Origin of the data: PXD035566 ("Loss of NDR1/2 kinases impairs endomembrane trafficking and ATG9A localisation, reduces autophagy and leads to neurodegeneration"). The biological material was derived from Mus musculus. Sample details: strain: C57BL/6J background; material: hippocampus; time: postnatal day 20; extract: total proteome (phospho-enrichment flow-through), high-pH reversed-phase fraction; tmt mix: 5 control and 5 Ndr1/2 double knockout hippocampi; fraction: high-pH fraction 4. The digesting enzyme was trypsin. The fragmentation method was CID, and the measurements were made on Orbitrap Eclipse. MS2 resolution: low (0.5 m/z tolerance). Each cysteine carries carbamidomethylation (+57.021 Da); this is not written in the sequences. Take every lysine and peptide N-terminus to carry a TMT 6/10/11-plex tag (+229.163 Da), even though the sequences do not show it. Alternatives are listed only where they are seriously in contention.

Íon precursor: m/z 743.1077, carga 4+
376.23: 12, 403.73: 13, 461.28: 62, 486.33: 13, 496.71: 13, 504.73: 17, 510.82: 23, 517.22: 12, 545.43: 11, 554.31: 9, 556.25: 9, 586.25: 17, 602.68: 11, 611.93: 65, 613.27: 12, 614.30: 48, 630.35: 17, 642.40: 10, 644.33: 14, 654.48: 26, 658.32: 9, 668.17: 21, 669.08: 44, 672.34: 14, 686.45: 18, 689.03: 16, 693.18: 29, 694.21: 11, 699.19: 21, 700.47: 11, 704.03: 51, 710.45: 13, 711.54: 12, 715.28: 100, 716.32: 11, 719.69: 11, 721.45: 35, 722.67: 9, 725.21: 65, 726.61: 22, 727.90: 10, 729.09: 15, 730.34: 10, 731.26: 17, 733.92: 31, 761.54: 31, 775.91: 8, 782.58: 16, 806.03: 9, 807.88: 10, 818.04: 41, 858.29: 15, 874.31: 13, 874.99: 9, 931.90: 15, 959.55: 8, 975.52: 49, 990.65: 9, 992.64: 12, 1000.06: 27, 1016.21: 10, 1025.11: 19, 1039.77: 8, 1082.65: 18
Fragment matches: {"517.22": "y5", "654.48": "y6", "858.29": "y8", "704.03": "y12++", "761.54": "y13++", "818.04": "y14++", "931.90": "y16++", "975.52": "y17++", "1025.11": "y18++", "1082.65": "y19++", "556.25": "b2", "403.73": "b4++", "461.28": "b5++", "510.82": "b6++", "554.31": "b7++", "611.93": "b8++", "725.21": "b10++", "782.58": "b11++", "1000.06": "b14++"}
What it could be:
* YYIHDVSDLIDCCDLGFHASLAR [99%]
Modifications: only the fixed ones
Molecular formula: C128[13C]4H198N33[15N]O40S2
Theoretical neutral mass: 2968.4051 Da
Backbone bonds with an ion: 13 of 22
Measured neutral mass: 2968.402 Da
Residues the ladder does not order: Y1-Y2, I3-H4, C12-D14, G16-F17, A19-R23